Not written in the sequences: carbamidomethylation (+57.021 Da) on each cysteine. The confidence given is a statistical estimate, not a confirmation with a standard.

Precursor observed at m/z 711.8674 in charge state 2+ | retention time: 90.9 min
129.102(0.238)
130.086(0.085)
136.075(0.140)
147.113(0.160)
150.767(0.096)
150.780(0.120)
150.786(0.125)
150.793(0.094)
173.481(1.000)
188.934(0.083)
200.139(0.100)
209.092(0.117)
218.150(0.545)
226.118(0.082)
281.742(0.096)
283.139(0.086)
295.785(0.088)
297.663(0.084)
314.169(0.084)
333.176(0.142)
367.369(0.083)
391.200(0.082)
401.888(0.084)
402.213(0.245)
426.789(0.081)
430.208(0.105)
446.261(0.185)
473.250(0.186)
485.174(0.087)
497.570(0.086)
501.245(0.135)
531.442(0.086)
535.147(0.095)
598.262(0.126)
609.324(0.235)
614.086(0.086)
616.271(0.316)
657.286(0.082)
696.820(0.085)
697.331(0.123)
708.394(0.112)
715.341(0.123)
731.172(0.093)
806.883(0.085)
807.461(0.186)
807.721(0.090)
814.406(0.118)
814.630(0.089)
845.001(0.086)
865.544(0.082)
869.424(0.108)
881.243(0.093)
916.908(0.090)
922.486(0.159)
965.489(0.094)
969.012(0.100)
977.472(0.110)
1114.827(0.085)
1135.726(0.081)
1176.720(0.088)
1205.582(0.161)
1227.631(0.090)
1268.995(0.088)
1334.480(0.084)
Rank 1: KN(-nh3)GFADVVYLDAK
Match confidence: likely
Alternative assignments: none
Precursor neutral mass: 1421.720 Da
Labelled peaks: 147.113 [y_1+]; 218.150 [y_2+]; 333.176 [y_3+]; 446.261 [y_4+]; 609.324 [y_5+]; 708.394 [y_6+]; 807.461 [y_7+]; 922.486 [y_8+]; 226.118 [b_2+]; 283.139 [b_3+]; 430.208 [b_4+]; 501.245 [b_5+]; 616.271 [b_6+]; 715.341 [b_7+]; 814.406 [b_8+]; 977.472 [b_9+]; 1205.582 [b_11+]; 129.102 [y_1-H2O+]; 130.086 [y_1-NH3+]; 200.139 [y_2-H2O+]; 209.092 [b_2-NH3+]; 598.262 [b_6-H2O+]; 697.331 [b_7-H2O+]; 402.213 [a_4+]; 473.250 [a_5+]; 314.169 [int DVV]; 136.075 [imm Y]

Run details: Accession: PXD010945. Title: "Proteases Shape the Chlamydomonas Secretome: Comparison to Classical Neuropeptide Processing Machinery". This one is from Chlamydomonas reinhardtii. Sample conditions: material: soluble secretome of mating gametes; extract: SDS-PAGE gel slice, tryptic digest. Cleaved with trypsin. Note that the data were acquired on Orbitrap Fusion with HCD fragmentation.